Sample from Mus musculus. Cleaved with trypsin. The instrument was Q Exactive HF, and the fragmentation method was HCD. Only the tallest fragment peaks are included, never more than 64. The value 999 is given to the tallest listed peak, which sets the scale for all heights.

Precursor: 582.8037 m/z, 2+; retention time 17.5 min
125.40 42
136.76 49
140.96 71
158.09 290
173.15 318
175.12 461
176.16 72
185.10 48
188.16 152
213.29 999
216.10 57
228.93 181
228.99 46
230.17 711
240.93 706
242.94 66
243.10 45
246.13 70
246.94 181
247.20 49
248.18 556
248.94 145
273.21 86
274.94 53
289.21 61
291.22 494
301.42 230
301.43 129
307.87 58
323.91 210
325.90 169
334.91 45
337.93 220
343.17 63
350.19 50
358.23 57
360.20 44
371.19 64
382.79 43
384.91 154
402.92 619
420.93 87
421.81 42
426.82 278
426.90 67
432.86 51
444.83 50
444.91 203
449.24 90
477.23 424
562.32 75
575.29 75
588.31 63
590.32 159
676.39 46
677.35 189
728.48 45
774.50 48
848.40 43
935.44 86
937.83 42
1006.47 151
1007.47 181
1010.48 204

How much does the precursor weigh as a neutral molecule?
1163.593 Da, i.e. (m/z − 1.00728) × 2.

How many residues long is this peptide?
8 amino acid residues.

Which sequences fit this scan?
1. [TMT6plex]-SC[Carbamidomethyl]LSQQGR - 98%

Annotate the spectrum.
| m/z | ion |
|---|---|
| 175.12 | y1 |
| 360.20 | y3 |
| 575.29 | y5 |
| 848.40 | y7 |
| 477.23 | b2 |
| 590.32 | b3 |
| 677.35 | b4 |
| 158.09 | y1-NH3 |
| 343.17 | y3-NH3 |
| 289.21 | a1 |
| 449.24 | a2 |
| 562.32 | a3 |
| 230.17 | whole tag |

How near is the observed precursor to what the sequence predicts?
theoretical_mz=582.8033; error=+0.7 ppm.

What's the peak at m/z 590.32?
The signal at m/z 590.32 is annotated b3: the first 3 residues (SCL), charge 1+.

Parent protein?
NHS-like protein 1 (Nhsl1, Q8CAF4), residues 1300 to 1307.